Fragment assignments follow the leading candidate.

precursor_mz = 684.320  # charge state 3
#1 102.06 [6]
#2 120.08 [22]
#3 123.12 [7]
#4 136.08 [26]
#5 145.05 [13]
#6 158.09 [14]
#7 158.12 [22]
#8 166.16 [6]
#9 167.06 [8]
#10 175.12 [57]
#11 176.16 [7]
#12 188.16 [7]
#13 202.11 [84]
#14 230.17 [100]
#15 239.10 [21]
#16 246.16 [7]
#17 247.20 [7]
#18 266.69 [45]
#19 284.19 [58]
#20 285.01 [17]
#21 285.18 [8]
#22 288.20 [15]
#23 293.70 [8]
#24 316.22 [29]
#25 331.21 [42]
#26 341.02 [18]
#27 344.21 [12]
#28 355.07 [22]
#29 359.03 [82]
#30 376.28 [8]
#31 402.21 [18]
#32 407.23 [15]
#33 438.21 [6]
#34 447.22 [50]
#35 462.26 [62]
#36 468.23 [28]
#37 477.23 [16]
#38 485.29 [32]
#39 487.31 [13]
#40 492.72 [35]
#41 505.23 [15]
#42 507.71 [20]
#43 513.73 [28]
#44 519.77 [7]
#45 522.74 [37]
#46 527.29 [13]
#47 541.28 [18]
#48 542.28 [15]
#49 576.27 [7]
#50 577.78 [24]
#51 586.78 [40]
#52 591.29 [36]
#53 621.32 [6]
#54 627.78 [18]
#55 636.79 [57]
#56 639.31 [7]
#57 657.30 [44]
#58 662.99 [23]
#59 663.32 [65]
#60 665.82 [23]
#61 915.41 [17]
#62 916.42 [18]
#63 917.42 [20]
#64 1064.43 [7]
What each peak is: 175.12 (y1), 266.69 (y2++), 331.21 (y3++), 462.26 (y5++), 519.77 (y6++), 665.82 (y8++), 344.21 (b1), 158.09 (y1-NH3), 542.28 (b3-CH4SO), 657.30 (b4-CH4SO), 1064.43 (b7-CH4SO), 316.22 (a1), 662.99 (precursor-CH4SO+++), 102.06 (imm(E)), 120.08 (imm(F)), 136.08 (imm(Y)), 230.17 (tag ion)
Putative IDs:
1. [+229.1629]-NM[+15.9949]DDYEDFDEK[+229.1629]R, probability 99%
Modified residues: a TMT 6/10/11-plex tag on the N-terminus, oxidation on M2 and a TMT 6/10/11-plex tag on K11; Formula: C81[13C]8H133N19[15N]2O32S; Theoretical neutral mass: 2049.9355 Da; Matched intensity: 33%; Backbone bonds with an ion: 7 of 11; Observed mass: 2049.938 Da; Order not fixed by the main ion series: M2-D4, Y5-E6, F8-D9

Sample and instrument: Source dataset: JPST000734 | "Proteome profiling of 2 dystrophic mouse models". The sample originates from Mus musculus. Sample details: strain: C57BL/6 background; material: tibialis anterior muscle; health: mixed: healthy and Duchenne muscular dystrophy models; multiplexed genotypes: wild type, mdx, mdx52 (3 mice each); fraction: IEF fraction 15. The peptides result from digestion with trypsin. Peptides were fragmented with HCD and the spectra were recorded on Q Exactive.